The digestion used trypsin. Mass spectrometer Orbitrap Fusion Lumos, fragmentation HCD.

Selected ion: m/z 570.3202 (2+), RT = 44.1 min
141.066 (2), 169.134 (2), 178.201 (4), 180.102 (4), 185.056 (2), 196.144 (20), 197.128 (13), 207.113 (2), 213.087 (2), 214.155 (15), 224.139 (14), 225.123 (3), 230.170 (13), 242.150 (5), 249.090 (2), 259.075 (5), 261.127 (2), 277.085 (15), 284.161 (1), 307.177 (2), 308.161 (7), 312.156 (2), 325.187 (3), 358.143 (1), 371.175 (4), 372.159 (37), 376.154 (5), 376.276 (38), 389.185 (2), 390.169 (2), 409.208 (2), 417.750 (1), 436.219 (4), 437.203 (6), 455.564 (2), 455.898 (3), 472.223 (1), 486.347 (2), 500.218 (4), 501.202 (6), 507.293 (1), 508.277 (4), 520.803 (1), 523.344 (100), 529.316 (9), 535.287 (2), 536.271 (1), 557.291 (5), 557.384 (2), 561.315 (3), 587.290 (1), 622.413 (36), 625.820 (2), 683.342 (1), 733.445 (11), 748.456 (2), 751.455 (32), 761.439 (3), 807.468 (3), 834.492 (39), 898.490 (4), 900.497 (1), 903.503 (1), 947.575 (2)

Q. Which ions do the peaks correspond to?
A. y1 +K[+229.1629] at 376.276, y2 +F at 523.344, y3 +V at 622.413, y4 +E at 751.455, y5 +M[+15.9949] at 898.490, b2 +QL at 242.150, b3 +M[+15.9949] at 389.185, y4-H2O at 733.445, y5-CH4SO at 834.492, y6-CH4SO at 947.575, b2-H2O at 224.139, b2-NH3 at 225.123, b3-CH4SO at 325.187, b3-H2O at 371.175, b3-NH3 at 372.159, b4-H2O at 500.218, b4-NH3 at 501.202, a2 at 214.155, prec-H2O++ at 561.315, int(M[+15.9949]E-CO) at 249.090, int(M[+15.9949]E-H2O) at 259.075, int(LM[+15.9949]) at 261.127, int(M[+15.9949]E) at 277.085, int(M[+15.9949]EV-H2O) at 358.143, int(M[+15.9949]EV) at 376.154, int(LM[+15.9949]E) at 390.169, intact tag at 230.170

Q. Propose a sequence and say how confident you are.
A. {"QLM[+15.9949]EVFK[+229.1629]": 0.99}

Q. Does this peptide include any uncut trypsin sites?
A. The peptide contains none.

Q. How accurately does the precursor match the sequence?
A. theoretical_mz=570.3202; error=-0.1 ppm.

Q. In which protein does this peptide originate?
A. Antithrombin-III (Serpinc1, P32261), residues 134 to 140; it is shared, with other genes numbering 1.